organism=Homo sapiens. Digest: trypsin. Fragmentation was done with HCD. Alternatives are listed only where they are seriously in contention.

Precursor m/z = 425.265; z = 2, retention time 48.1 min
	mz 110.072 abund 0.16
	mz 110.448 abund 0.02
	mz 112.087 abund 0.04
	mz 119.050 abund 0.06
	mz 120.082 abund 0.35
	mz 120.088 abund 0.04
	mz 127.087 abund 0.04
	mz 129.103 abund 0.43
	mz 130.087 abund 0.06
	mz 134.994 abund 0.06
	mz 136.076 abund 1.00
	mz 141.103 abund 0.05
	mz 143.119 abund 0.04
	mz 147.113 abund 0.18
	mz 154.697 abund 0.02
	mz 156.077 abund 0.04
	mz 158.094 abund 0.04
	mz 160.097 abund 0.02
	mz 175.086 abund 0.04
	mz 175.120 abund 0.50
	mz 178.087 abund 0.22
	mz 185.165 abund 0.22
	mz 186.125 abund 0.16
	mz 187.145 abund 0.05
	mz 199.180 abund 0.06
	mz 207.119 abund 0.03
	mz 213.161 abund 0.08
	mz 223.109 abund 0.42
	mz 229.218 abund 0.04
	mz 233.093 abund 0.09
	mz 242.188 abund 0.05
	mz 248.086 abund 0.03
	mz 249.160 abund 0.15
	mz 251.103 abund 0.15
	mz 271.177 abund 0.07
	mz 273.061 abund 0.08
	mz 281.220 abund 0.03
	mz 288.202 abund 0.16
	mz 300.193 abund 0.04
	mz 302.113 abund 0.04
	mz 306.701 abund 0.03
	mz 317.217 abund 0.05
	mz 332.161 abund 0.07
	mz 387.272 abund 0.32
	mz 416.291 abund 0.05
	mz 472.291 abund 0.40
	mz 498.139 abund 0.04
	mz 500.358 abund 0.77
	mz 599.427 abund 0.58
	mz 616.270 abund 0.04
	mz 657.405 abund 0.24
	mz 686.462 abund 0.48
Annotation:
- R-NH3 immonium, 112.09
- Y immonium, 136.08
- y1-NH3, 158.09
- y1, 175.12
- VI-CO internal, 185.17
- VI internal, 213.16
- a2, 223.11
- b2-H2O, 233.09
- b2, 251.10
- y2-NH3, 271.18
- y2, 288.20
- SVI internal, 300.19
- b3-H2O, 332.16
- y3, 387.27
- y4, 500.36
- y5, 599.43
- b6-H2O, 657.41
- y6, 686.46
Interpretation: YSVIVIR
Match confidence: more likely than not
Other candidates: YSVLVIR [less likely]
I/L variants: identical fragment masses.
Precursor neutral mass: 848.515 Da